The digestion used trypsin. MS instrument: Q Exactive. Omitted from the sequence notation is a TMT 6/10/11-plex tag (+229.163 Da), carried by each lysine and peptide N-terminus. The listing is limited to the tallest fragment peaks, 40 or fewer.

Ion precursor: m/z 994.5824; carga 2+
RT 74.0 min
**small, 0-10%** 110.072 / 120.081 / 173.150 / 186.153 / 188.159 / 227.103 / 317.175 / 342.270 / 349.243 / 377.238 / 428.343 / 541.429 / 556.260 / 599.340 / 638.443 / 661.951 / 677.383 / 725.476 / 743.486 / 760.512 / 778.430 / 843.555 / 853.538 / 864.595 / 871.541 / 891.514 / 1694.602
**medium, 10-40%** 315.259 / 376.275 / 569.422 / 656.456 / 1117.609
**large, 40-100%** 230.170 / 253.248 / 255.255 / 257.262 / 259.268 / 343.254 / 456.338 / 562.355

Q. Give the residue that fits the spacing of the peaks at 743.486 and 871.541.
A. Measured gap 128.055 versus residue mass 128.059: a match to glutamine (Q).

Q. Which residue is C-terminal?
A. Residue: lysine (K).

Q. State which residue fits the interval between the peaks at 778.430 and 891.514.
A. The residue mass of leucine or isoleucine (L/I) is 113.084, which matches the gap of 113.084.

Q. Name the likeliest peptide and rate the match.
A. LLISSQPEITDWK (99%)

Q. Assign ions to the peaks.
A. {"376.275": "y(1)", "562.355": "y(2)", "677.383": "y(3)", "778.430": "y(4)", "891.514": "y(5)", "1117.609": "y(7)", "343.254": "b(1)", "456.338": "b(2)", "569.422": "b(3)", "656.456": "b(4)", "743.486": "b(5)", "871.541": "b(6)", "638.443": "b(4)-H2O", "725.476": "b(5)-H2O", "853.538": "b(6)-H2O", "315.259": "a(1)", "428.343": "a(2)", "541.429": "a(3)", "843.555": "a(6)", "227.103": "internal-PE", "556.260": "internal-PEITD", "230.170": "whole tag"}

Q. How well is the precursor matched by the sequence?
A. Error in ppm: +5.4 (calculated m/z 994.5771).

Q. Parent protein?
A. Protein SLOW GREEN 1, chloroplastic (KIW84_072198, A0A9D4ZX40, Pisum sativum), residues 170 to 182.

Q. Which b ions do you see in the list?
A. b1, b2, b3, b4, b5 and b6.